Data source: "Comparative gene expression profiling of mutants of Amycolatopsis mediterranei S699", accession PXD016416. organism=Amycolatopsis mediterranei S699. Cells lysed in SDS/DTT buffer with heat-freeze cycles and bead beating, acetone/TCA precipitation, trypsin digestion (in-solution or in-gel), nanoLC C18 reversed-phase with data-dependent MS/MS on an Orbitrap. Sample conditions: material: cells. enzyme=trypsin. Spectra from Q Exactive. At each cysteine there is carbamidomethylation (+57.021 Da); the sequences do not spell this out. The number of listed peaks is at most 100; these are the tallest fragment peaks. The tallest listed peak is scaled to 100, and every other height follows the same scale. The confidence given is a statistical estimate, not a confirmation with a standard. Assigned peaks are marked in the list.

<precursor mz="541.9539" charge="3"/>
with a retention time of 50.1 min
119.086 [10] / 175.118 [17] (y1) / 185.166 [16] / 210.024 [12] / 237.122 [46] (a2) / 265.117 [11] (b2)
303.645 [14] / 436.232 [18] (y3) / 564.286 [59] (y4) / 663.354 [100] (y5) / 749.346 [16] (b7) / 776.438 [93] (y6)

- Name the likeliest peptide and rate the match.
  TYGGIQEVIVQNFR, probability 99%

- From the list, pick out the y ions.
  y1, y3, y4, y5 and y6.